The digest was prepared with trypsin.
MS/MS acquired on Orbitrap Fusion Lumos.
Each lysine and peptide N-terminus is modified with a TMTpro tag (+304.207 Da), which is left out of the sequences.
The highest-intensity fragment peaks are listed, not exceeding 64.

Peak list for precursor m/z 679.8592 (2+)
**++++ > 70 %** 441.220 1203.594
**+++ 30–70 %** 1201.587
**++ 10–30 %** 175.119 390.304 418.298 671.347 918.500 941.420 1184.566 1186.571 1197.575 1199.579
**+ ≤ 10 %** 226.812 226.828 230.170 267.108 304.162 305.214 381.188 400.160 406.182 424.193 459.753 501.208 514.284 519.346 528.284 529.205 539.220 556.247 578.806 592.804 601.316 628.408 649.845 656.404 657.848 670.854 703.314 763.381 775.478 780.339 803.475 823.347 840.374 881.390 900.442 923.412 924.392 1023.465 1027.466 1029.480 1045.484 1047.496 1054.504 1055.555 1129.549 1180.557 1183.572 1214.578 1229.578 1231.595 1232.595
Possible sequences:
1. ITHFDHER | secure, 99%
Elemental formula: C54[13C]7H92N16[15N]2O17
Error: -1.8 ppm
Matched intensity: 51%
Ions assigned:
ion	m/z
y(1)	175.12
y(2)	304.16
y(3)	441.22
y(4)	556.25
y(5)	703.31
y(6)	840.37
y(7)	941.42
b(1)	418.30
b(2)	519.35
b(3)	656.40
b(4)	803.48
b(5)	918.50
b(5)++	459.75
b(6)	1055.56
b(6)++	528.28
b(7)++	592.80
y(3)-NH3	424.19
y(4)-NH3	539.22
y(6)-NH3	823.35
y(7)-H2O	923.41
y(7)-NH3	924.39
a(1)	390.30
a(3)	628.41
a(4)	775.48
precursor-H2O++	670.85
precursor-NH3++	671.35
int(HE)	267.11
int(HFD)	400.16
int(THFD)	501.21
int(FDHE)	529.21
intact tag	305.21